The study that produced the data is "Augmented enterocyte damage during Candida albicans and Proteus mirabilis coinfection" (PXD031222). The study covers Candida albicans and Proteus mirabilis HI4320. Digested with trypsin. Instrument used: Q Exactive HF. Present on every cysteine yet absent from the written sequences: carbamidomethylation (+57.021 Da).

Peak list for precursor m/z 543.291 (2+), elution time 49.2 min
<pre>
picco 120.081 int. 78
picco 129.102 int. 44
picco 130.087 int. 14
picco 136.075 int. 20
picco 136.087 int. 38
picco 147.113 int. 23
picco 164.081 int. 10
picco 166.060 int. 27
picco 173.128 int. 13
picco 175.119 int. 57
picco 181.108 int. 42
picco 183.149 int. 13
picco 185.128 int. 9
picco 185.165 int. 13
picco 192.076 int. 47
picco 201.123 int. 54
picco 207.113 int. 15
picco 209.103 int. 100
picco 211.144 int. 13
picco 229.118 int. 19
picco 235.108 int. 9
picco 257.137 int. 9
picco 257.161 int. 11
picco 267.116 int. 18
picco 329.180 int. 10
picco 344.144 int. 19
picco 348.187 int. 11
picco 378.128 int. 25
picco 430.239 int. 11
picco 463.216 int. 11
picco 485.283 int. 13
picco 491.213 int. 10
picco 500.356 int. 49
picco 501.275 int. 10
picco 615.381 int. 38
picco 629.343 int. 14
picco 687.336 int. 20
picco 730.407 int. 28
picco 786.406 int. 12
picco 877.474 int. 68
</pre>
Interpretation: AHFDDIIVR (0.99)
Chemical formula: C49H76N14O14; Share of listed intensity explained: 58%; Protein match: Potassium antiporter (rosB, B4F1P8); Measured neutral mass: 1084.567 Da; Stretches of unproven order: A1-H2, I6-V8
Peak labels: imm F at 120.081 | y1 at 175.119 | a2 at 181.108 | internal DI-CO at 201.123 | b2 at 209.103 | internal DI at 229.118 | y2-NH3 at 257.161 | internal DDI at 344.144 | internal FDD at 378.128 | y7-H2O^2 at 430.239 | internal FDDI at 491.213 | y4 at 500.356 | y5 at 615.381 | y6 at 730.407 | y7 at 877.474